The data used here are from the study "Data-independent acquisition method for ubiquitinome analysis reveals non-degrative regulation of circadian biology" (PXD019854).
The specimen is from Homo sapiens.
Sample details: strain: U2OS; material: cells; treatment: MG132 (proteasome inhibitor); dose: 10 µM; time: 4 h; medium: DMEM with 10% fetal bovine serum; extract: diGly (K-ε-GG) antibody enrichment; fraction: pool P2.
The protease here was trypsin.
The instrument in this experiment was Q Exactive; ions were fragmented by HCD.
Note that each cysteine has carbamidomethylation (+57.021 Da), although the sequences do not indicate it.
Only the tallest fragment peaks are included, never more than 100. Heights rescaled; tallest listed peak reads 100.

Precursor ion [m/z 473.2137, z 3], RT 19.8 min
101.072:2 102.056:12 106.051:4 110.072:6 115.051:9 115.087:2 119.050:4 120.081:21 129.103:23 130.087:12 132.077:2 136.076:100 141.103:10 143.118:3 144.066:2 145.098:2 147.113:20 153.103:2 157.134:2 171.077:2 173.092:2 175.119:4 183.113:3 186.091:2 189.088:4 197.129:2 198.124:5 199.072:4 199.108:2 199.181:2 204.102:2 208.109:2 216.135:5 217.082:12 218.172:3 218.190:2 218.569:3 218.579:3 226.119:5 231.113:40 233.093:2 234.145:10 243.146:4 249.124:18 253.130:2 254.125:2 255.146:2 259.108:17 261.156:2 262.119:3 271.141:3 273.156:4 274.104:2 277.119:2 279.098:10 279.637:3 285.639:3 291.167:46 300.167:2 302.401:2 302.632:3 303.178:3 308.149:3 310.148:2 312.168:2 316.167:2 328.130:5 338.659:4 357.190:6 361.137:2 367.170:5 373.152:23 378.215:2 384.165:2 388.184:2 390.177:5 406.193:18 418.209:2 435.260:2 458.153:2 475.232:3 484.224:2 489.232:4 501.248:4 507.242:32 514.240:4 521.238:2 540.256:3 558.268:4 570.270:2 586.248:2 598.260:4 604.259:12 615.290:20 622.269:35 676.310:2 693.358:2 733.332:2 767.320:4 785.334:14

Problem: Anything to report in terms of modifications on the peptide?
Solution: Yes, a diglycine remnant of ubiquitin on K4.

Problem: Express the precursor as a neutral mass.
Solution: 1416.619 Da. Working: subtract the proton mass 1.00728 from the m/z, then multiply by 3.

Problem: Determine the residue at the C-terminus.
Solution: Lysine, i.e. K.

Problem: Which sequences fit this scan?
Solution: EFNK(gg)YDTDGSK
Est. probability: 0.99
Alternative assignments: none found

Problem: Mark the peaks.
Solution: Y immonium 136.076 | y3 291.167 | y6 622.269 | y5 507.242 | b3-H2O 373.152 | y1-H2O 129.103 | F immonium 120.081 | y1 147.113 | b4-H2O 615.290 | y4 406.193 | a2 249.124 | b2-H2O 259.108 | y7 785.334 | a1 102.056 | y1-NH3 130.087 | y6-H2O 604.259 | int(DT) 217.082 | y2 234.145 | int(YD) 279.098 | int(NK(gg)) 357.190 | y2-H2O 216.135 | y7-H2O 767.320 | y3-H2O 273.156 | int(DT-CO) 189.088 | y5-H2O 489.232 | int(DT-H2O) 199.072 | y8²⁺ 514.240 | y6-H2O²⁺ 302.632 | b4-H2O²⁺ 308.149 | int(FN) 262.119 | b2 277.119 | y5²⁺ 254.125 | int(K(gg)YD) 521.238 | int(TDG) 274.104 | y4-H2O 388.184 | y7-H2O²⁺ 384.165 | int(TDGS) 361.137

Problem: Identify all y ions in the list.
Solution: y1, y2, y3, y4, y5, y6, y7 and y8.